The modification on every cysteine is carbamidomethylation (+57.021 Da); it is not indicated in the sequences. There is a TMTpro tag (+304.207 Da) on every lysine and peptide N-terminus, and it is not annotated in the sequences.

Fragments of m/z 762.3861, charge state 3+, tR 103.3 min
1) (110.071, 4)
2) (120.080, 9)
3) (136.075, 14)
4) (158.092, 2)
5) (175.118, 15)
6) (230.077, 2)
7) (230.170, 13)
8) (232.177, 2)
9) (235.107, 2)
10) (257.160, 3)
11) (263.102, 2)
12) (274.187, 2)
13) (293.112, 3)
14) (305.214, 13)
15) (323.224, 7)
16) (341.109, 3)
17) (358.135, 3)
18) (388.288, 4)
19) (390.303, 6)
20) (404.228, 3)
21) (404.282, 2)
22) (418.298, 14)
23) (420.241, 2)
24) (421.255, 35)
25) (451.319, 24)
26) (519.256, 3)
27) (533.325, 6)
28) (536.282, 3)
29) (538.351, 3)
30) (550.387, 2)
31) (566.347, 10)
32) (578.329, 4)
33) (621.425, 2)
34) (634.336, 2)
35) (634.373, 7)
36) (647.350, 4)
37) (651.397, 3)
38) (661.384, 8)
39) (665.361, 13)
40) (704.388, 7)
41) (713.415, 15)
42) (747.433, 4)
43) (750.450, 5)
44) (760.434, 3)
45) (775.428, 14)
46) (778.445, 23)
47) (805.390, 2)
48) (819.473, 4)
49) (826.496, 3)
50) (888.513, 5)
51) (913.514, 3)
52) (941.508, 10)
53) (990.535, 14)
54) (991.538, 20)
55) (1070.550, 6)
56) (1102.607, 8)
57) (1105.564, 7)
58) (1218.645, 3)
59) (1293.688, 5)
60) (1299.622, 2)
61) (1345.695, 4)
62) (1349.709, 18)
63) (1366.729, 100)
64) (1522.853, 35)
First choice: LCSLYENDCIFDK
Match confidence: confident
Modifications: only the fixed ones; Calculated mass: 2284.1365 Da; Mass error: -0.0 ppm; Share of listed intensity explained: 31%; Residues the ladder does not order: N7-D8
Fragment annotation:
- 451.32: y1
- 778.45: b4
- 713.42: y3
- 418.30: b1
- 136.08: imm Y
- 665.36: b3
- 305.21: tag ion
- 941.51: b5
- 566.35: y2
- 120.08: imm F
- 1070.55: b6
- 390.30: a1
- 750.45: a4
- 647.35: b3-H2O
- 578.33: b2
- 826.50: y4
- 760.43: b4-H2O
- 913.51: a5
- 1299.62: b8

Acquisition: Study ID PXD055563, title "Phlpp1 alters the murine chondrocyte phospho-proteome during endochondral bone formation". The sample analysed here came from Mus musculus. Cell lysis in SDS/TEAB, S-trap trypsin digestion, TMTpro labelling, basic pH fractionation into 12 concatenated fractions; part analysed as total proteome, rest Fe-NTA phosphopeptide enriched; nanoLC C18 120 min gradient, Orbitrap Eclipse DDA. The sample: material: chondrocytes; extract: total protein (unenriched); fraction: 06. Peptides were produced with trypsin as the protease.